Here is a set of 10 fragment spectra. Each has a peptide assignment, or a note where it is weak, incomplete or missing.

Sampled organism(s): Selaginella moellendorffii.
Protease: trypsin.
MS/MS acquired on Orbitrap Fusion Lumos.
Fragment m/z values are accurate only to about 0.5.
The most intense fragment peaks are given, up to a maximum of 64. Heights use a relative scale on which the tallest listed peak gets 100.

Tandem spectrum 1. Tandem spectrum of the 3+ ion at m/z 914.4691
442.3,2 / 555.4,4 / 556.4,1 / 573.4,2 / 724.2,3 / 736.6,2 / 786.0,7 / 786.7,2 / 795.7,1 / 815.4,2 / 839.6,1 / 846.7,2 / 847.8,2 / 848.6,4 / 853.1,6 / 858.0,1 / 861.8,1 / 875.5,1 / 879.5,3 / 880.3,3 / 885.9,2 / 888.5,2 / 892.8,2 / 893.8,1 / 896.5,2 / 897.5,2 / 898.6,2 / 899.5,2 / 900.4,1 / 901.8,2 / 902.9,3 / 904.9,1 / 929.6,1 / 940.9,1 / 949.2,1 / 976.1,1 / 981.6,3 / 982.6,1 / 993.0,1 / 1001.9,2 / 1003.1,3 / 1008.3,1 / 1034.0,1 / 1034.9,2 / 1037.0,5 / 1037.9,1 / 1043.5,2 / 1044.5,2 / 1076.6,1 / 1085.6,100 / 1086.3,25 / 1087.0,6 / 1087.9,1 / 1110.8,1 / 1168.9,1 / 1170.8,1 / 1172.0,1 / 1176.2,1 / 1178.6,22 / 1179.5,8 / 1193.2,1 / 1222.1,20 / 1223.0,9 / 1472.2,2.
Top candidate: DALSWPSQVESAELGGLPHALFAAFK, more likely than not, 80%
Explained peaks: 879.5 y17^2, 1037.0 y20^2

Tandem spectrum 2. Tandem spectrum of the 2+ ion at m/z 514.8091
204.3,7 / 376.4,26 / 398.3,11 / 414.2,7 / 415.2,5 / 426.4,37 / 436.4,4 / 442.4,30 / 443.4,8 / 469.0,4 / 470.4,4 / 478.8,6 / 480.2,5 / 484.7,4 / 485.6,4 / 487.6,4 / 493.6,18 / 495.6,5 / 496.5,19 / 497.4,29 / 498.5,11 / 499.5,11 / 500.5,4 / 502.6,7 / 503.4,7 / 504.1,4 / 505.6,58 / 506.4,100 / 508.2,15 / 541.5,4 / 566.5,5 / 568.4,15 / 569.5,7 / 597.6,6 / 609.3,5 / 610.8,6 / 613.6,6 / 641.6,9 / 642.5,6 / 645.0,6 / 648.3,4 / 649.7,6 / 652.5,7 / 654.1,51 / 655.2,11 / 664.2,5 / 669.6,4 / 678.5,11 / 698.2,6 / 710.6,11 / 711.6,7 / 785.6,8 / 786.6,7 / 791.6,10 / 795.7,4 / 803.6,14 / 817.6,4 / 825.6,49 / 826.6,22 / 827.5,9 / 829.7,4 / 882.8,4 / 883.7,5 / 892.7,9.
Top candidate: RIVEVLDGK, about even, 45%
Explained peaks: 204.3 y2, 505.6 precursor-H2O^2, 597.6 b5, 710.6 b6, 825.6 b7, 826.6 b7 M+1, 882.8 b8

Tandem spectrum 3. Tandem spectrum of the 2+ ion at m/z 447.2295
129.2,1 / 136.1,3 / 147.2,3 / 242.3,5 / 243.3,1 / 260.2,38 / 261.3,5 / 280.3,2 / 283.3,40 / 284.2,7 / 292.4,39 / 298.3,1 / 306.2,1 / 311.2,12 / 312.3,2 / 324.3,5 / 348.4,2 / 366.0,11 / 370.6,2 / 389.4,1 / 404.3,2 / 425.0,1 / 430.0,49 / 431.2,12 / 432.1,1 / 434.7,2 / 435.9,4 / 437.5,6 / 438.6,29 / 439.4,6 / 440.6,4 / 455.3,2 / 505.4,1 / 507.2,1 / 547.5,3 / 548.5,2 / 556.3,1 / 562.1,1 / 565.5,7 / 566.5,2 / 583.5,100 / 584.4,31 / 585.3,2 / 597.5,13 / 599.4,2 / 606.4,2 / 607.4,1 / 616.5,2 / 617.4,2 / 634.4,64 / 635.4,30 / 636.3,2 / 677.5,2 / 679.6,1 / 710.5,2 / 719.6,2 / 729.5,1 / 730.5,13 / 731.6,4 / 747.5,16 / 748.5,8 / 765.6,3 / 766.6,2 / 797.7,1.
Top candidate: YFHGELK, more likely than not, 65%
Explained peaks: 147.2 y1, 242.3 y2-H2O, 260.2 y2, 283.3 a2, 292.4 y5^2, 311.2 b2, 366.0 y6^2, 438.6 precursor-H2O^2, 565.5 y5-H2O, 583.5 y5, 584.4 y5 M+1, 606.4 a5, 634.4 b5, 635.4 b5 M+1, 730.5 y6, 731.6 y6 M+1, 747.5 b6, 748.5 b6 M+1

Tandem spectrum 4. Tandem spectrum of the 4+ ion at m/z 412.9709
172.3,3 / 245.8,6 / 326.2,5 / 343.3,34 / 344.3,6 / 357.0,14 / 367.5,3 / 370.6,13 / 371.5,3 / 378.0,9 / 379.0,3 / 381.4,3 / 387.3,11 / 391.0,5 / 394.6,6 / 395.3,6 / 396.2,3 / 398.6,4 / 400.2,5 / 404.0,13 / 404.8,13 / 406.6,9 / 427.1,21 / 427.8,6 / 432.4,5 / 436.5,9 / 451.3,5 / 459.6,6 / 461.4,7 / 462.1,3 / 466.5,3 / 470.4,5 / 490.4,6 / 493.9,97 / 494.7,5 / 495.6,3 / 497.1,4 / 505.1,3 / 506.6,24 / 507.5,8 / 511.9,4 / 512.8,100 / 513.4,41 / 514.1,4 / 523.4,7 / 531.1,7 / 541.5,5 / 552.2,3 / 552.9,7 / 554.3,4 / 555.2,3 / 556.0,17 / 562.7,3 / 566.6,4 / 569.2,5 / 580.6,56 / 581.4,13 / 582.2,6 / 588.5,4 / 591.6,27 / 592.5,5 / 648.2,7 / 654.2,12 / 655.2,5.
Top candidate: IGPLFEHHEVFPAR, highly likely, 85%
Modified residues: none
Precursor error: +1.4 ppm
Intensity explained: 44%
Explained peaks: 343.3 y3, 387.3 b10^3, 436.5 b11^3, 490.4 y4, 493.9 y12^3, 512.8 y13^3, 580.6 b10^2, 654.2 b11^2

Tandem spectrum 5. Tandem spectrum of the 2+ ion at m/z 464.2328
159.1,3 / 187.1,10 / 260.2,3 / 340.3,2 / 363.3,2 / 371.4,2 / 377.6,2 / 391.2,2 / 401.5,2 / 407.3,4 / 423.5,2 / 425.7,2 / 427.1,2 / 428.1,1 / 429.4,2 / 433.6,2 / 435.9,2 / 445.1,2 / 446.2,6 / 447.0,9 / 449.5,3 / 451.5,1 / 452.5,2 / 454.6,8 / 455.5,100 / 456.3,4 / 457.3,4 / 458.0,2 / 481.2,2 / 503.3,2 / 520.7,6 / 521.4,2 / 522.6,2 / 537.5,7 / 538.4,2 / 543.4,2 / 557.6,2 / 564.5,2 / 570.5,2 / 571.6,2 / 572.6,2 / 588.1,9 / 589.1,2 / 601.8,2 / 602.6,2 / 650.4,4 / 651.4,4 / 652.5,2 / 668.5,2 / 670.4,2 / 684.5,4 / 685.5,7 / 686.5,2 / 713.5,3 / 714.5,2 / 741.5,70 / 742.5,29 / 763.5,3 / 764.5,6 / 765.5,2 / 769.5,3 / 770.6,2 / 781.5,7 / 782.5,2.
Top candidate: GEGFNYIK, highly likely, 95%
Modified residues: none
Precursor error: +1.4 ppm
Intensity explained: 64%
Explained peaks: 187.1 b2, 423.5 y3, 435.9 y7^2, 455.5 precursor-H2O^2, 537.5 y4, 538.4 y4 M+1, 650.4 b6-H2O, 684.5 y5, 741.5 y6, 742.5 y6 M+1, 763.5 b7-H2O, 764.5 b7-NH3, 765.5 b7-NH3 M+1, 781.5 b7, 782.5 b7 M+1

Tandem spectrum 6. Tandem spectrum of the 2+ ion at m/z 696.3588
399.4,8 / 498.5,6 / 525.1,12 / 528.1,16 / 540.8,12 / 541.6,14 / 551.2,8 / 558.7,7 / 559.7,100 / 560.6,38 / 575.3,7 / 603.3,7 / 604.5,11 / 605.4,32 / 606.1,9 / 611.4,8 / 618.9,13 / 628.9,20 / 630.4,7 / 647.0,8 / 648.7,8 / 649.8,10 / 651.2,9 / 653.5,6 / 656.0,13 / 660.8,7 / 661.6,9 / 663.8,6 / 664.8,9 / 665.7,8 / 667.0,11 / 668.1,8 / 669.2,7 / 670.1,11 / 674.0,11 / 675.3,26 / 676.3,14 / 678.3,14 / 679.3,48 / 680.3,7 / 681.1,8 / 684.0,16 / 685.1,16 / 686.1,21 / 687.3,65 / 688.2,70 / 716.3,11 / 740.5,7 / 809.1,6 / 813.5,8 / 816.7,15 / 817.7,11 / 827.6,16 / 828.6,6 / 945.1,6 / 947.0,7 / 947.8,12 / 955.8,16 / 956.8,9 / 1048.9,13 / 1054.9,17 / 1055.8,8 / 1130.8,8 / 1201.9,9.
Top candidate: unidentified

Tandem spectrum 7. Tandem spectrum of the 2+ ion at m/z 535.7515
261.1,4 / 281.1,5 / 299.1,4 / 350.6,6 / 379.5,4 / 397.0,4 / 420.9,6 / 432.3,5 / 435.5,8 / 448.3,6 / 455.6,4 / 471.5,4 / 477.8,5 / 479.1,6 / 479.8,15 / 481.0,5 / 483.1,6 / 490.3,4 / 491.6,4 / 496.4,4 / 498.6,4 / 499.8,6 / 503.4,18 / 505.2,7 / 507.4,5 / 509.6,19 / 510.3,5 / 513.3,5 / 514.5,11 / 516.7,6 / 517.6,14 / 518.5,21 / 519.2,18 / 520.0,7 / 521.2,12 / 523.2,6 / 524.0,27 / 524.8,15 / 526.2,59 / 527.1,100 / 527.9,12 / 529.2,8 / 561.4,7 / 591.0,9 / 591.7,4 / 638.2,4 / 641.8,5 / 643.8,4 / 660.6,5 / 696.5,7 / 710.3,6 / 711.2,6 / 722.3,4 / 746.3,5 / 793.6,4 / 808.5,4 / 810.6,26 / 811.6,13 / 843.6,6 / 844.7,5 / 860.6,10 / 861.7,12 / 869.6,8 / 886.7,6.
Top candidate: IFNTM(ox)DGTR, about even, 50%
Explained peaks: 261.1 b2, 527.1 precursor-H2O^2, 810.6 y7, 811.6 y7 M+1

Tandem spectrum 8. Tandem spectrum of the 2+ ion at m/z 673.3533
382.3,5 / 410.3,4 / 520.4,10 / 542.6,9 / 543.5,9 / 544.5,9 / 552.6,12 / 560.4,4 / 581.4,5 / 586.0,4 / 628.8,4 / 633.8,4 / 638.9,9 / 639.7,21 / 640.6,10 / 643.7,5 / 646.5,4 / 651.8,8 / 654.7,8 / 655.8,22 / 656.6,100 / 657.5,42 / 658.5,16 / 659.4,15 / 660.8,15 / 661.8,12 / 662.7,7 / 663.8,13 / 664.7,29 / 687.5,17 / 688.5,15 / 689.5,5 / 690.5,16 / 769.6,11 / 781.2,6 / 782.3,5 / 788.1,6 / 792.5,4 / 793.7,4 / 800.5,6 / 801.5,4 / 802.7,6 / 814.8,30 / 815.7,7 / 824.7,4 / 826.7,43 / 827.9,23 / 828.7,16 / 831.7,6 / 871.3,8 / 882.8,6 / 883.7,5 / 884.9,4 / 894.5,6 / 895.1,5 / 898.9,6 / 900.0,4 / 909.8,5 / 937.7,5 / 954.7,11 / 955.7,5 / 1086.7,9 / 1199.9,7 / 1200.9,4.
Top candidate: FDEQGLPADLIK, highly likely, 90%
Modified residues: none
Precursor error: -0.4 ppm
Intensity explained: 44%
Explained peaks: 520.4 b4, 542.6 y10^2 or y5-NH3, 560.4 b5-NH3, 656.6 y6, 657.5 y6 M+1, 664.7 precursor-H2O^2, 690.5 b6, 769.6 y7 or b7-H2O, 826.7 y8, 827.9 y8 M+1, 937.7 y9-NH3, 954.7 y9, 1086.7 b10, 1199.9 b11, 1200.9 b11 M+1

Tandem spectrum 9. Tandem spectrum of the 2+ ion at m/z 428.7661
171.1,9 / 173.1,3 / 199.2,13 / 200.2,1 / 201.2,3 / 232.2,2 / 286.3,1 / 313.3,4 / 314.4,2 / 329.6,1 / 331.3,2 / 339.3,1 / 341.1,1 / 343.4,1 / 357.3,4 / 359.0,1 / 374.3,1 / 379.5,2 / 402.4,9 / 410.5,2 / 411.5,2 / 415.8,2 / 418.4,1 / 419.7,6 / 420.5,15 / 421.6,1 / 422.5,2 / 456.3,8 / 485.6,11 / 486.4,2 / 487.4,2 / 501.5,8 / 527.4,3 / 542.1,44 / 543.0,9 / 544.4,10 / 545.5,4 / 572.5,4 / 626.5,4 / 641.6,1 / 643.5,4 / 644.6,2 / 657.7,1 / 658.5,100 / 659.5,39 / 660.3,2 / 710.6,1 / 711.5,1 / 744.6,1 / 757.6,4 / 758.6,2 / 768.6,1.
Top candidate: VVNGLNLK, highly likely, 90%
Modified residues: none
Precursor error: -0.2 ppm
Intensity explained: 53%
Explained peaks: 171.1 a2, 199.2 b2, 313.3 b3, 357.3 y3-NH3, 527.4 y5-NH3, 544.4 y5, 545.5 y5 M+1, 658.5 y6, 659.5 y6 M+1, 757.6 y7, 758.6 y7 M+1

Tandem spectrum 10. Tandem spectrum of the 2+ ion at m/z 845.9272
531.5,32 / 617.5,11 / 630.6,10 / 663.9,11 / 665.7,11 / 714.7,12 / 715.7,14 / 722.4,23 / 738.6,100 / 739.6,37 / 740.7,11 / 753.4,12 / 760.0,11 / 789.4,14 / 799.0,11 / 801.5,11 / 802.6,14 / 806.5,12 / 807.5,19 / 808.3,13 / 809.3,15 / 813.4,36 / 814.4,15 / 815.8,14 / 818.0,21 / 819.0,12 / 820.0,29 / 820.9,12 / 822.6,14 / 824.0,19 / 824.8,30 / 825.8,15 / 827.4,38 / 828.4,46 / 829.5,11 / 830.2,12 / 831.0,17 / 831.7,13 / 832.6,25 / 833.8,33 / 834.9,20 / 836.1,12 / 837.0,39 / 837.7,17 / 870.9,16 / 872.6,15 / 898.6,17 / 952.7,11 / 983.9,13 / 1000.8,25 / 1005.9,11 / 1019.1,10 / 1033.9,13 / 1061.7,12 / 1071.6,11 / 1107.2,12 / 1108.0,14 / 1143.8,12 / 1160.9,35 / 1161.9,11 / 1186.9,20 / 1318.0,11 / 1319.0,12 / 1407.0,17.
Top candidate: NAVGYWGAEIVPSAEK, about even, 45%
Explained peaks: 531.5 y5, 630.6 y6, 789.4 y15^2, 801.5 b8-H2O, 802.6 b8-NH3, 837.0 precursor-H2O^2, 872.6 y8, 1000.8 y10, 1061.7 b10, 1143.8 b11-NH3, 1160.9 b11, 1161.9 b11 M+1, 1186.9 y11, 1407.0 y13